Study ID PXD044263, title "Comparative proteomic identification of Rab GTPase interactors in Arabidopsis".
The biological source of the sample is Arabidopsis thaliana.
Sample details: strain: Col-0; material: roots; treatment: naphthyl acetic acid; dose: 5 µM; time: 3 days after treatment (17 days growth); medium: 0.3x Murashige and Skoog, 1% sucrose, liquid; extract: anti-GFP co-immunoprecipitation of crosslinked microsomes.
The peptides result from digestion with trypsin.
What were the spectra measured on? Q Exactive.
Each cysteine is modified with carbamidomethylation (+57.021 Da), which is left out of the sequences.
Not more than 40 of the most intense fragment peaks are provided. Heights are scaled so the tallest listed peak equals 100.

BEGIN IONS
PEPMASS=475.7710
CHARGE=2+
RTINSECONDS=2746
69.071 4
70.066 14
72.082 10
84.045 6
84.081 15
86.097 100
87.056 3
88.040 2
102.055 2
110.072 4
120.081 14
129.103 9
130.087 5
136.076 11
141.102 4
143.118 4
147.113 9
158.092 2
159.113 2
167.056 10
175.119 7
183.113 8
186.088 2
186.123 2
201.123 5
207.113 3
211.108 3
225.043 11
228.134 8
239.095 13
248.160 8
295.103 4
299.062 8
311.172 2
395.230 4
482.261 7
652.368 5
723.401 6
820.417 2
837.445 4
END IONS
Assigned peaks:
147.11 y1 +K
248.16 y2 +T
395.23 y3 +F
482.26 y4 +S
652.37 y6 +GL
723.40 y7 +A
837.45 y8 +N
228.13 b2 +IN
129.10 y1-H2O
130.09 y1-NH3
820.42 y8-NH3
211.11 b2-NH3
158.09 NA-CO internal
183.11 LS-H2O internal
186.09 NA internal
201.12 LS internal
84.08 immonium K-NH3
86.10 immonium L/I
87.06 immonium N
120.08 immonium F
Proposed peptide: INAGLSFTK
Confidence: 99%
PTMs: none | Chemical formula: C43H71N11O13 | Theoretical neutral mass: 949.5233 Da | Precursor mass error: +4.4 ppm | Matched intensity: 64% | Cleavages seen: 7 of 8 | Observed mass: 949.527 Da